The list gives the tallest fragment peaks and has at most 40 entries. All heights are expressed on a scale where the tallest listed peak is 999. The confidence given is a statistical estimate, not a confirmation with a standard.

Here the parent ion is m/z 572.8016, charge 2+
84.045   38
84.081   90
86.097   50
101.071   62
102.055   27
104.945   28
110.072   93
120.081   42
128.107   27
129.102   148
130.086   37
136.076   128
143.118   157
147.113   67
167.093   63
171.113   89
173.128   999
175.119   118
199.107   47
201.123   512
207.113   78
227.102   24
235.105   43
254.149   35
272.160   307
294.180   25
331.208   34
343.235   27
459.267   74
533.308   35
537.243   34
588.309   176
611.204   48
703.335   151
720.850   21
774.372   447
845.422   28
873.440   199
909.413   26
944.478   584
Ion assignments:
- 175.119: y1 +R
- 331.208: y3 +GV
- 459.267: y4 +Q
- 588.309: y5 +E
- 703.335: y6 +D
- 774.372: y7 +A
- 873.440: y8 +V
- 944.478: y9 +A
- 201.123: b2 +TV
- 272.160: b3 +A
- 254.149: b3-18
- 173.128: a2
- 143.118: int VA-28
- 171.113: int VA
- 84.045: immonium E-18
- 101.071: immonium Q
- 102.055: immonium E
Match: TVAVADEQGVR
Confidence in the match: confident
Close rivals: none
PTMs: none
Molecular formula: C47H81N15O18
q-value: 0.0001
Observed mass: 1143.589 Da
Order not shown by the fragments: T1-V2, G9-V10

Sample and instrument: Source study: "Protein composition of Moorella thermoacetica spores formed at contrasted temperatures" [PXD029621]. This one is from Moorella thermoacetica ATCC 39073. Digestion of the proteins employed trypsin. Mass spectrometer Exactive Plus, fragmentation HCD.